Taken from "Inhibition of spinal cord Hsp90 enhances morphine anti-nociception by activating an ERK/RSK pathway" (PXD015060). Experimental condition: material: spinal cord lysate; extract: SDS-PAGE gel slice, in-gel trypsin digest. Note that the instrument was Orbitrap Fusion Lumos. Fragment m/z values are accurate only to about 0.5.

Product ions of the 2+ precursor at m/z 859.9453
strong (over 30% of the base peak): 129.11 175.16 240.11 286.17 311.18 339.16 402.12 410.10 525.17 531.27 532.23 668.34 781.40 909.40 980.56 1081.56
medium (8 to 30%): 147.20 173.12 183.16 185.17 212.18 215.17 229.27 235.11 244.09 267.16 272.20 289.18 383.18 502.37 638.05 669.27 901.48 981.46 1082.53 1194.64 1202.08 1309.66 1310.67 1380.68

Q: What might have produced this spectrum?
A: [Gln->pyro-Glu]-QQVADLTAQLHELNR
Assignment confidence: high, 99%

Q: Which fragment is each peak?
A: 175.16 (y1), 212.18 (a2), 240.11 (b2), 272.20 (y2-NH3), 289.18 (y2), 311.18 (a3), 339.16 (b3), 402.12 (y3), 410.10 (b4), 525.17 (b5), 531.27 (y4), 668.34 (y5), 669.27 (y5 isotope), 781.40 (y6), 909.40 (y7), 980.56 (y8), 981.46 (y8 isotope), 1081.56 (y9), 1082.53 (y9 isotope), 1194.64 (y10), 1309.66 (y11), 1310.67 (y11 isotope), 1380.68 (y12)

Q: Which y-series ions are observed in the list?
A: y1, y2, y3, y4, y5, y6, y7, y8, y9, y10, y11 and y12.

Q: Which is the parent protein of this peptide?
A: Disheveled-associated activator of morphogenesis 1 (Daam1, Q8BPM0), residues 506 to 520.

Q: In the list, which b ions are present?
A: b2, b3, b4 and b5.

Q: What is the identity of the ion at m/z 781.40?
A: m/z 781.40 is due to y6, that is, the last 6 residues (LHELNR), charge 1+.